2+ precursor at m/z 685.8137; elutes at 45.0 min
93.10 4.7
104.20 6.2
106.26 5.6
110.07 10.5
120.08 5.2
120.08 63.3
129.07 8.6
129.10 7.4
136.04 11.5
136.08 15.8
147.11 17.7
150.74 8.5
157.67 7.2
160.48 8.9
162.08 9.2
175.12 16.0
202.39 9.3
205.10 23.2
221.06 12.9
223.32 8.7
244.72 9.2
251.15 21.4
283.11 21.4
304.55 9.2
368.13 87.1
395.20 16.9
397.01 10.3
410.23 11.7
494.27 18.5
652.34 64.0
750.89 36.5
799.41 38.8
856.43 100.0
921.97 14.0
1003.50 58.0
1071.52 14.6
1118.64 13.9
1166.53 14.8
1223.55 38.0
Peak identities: {"y1 +R": 175.12, "y3 +GY": 395.20, "y4 +V": 494.27, "y6 +GT": 652.34, "y7 +F": 799.41, "y8 +G": 856.43, "y9 +F": 1003.50, "y10 +M[+31.9898]": 1166.53, "y11 +G": 1223.55, "b2 +FG": 205.10, "b3 +M[+31.9898]": 368.13, "internal GM[+31.9898]": 221.06, "F immonium": 120.08, "Y immonium": 136.08}
Assignment: FGM[+31.9898]FGFGTVGYR
Chance of being right: 0.90
Competing matches: n/a
Mods: dioxidation on M3; Calculated monoisotopic mass: 1369.6125 Da; Error: +0.2 ppm; Bond coverage: 9 of 11; Observed mass: 1369.613 Da; Stretches of unproven order: G7-T8, G10-Y11

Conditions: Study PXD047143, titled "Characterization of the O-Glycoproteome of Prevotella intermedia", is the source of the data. Species sampled: Prevotella intermedia ATCC 25611 = DSM 20706. Sample details: strain: ATCC 25611. Digestion: trypsin. Spectra were acquired on Orbitrap Fusion Lumos.